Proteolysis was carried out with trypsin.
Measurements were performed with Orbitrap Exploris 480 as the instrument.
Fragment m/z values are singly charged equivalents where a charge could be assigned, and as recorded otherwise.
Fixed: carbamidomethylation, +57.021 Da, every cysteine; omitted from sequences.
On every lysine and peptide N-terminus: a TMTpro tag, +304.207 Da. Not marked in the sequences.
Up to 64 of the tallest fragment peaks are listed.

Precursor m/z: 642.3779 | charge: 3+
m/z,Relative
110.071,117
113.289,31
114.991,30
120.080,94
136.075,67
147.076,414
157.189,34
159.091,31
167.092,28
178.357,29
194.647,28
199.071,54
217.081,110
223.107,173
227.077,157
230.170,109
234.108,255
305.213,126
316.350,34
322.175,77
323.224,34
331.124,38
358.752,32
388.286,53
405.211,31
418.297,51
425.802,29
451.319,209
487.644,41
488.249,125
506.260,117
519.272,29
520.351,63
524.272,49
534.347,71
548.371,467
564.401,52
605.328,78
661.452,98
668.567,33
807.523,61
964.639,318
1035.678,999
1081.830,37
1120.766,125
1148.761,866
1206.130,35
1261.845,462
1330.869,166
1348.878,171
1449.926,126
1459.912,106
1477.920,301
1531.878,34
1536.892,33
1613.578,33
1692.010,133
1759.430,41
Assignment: LKNAILSEVDSQ (99%)
Formula: C72[13C]14H147N17[15N]4O27 | Intensity explained: 62% | Cleavages seen: 10 of 11 | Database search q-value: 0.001 | Observed mass: 1924.112 Da
Peak labels: 147.076 = y1 | 234.108 = y2 | 418.297 = b1 | 425.802 = b2++ | 964.639 = b3 | 1035.678 = b4 | 1148.761 = b5 | 1261.845 = b6 | 1348.878 = b7 | 1477.920 = b8 | 1692.010 = b10 | 217.081 = y2-NH3 | 331.124 = y3-H2O | 1330.869 = b7-H2O | 1459.912 = b8-H2O | 1120.766 = a5 | 1449.926 = a8 | 305.213 = tag ion